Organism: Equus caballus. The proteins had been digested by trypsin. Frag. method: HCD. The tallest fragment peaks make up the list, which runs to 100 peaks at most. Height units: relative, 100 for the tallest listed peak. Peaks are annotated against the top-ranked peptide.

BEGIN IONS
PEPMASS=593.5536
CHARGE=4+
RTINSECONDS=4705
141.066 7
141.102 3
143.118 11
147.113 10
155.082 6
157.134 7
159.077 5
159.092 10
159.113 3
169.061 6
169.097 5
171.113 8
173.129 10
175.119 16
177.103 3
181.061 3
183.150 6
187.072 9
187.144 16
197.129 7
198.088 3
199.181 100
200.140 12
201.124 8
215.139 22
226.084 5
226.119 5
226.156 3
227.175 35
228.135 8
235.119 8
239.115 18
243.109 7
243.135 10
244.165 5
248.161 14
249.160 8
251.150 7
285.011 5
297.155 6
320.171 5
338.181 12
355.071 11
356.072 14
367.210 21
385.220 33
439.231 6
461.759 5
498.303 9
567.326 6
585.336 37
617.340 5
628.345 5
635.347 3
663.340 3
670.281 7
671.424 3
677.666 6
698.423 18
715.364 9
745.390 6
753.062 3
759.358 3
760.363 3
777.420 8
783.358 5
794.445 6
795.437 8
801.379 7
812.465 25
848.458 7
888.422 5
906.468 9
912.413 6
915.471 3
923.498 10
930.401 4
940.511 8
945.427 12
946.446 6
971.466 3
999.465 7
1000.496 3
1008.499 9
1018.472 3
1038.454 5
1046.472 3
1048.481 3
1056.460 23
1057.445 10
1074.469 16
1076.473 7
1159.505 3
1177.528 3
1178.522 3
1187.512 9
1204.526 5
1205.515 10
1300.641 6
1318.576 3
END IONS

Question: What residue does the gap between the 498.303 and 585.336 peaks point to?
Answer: Spacing 87.033 -> serine (S), residue mass 87.032.

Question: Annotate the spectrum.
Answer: y1 (147.113) | int. EG-28 (159.077) | int. EG-18 (169.061) | int. LS-28 (173.129) | int. EG (187.072) | a2 (199.181) | int. NL-28 (200.140) | int. LS (201.124) | int. LE-28 (215.139) | b2 (227.175) | int. NL (228.135) | int. HT (239.115) | int. QN (243.109) | int. LE (243.135) | y2 (248.161) | int. IH (251.150) | int. SIH-18 (320.171) | int. SIH (338.181) | y3-18 (367.210) | y3 (385.220) | int. SIHT (439.231) | y8-18^2 (461.759) | y4 (498.303) | y5-18 (567.326) | y5 (585.336) | y6 (698.423) | y7-18 (794.445) | y7-17 (795.437) | y7 (812.465) | y16-18^2 (906.468) | y16^2 (915.471) | y8-17 (923.498) | y17-17^2 (971.466) | y18^2 (1008.499) | b12 (1300.641)

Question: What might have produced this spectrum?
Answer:
1. LLEGEESRLESGMQNLSIHTK [99%]

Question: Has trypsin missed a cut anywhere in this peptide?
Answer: Missed cleavages: 1; C-terminal to R8.